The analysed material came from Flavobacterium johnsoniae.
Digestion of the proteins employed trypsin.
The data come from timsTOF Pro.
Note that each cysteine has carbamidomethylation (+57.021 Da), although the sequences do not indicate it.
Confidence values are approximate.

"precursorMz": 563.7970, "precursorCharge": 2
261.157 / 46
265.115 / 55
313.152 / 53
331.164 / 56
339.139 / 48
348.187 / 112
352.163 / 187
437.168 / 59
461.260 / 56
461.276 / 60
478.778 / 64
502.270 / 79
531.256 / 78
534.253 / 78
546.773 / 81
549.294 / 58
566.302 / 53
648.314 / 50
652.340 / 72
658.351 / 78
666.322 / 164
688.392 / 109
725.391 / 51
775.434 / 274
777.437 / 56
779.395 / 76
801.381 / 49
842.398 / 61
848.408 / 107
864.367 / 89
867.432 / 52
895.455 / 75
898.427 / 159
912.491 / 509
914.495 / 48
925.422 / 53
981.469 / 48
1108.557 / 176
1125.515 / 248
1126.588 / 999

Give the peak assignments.
ion	m/z
y2	261.157
y3	348.187
y4	461.276
y7	775.434
y8	912.491
b3	352.163
b6	666.322
y3-NH3	331.164
b6-H2O	648.314
precursor	1126.588
HSN internal	339.139

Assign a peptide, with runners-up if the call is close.
1. DVHSNLLSNK | 99%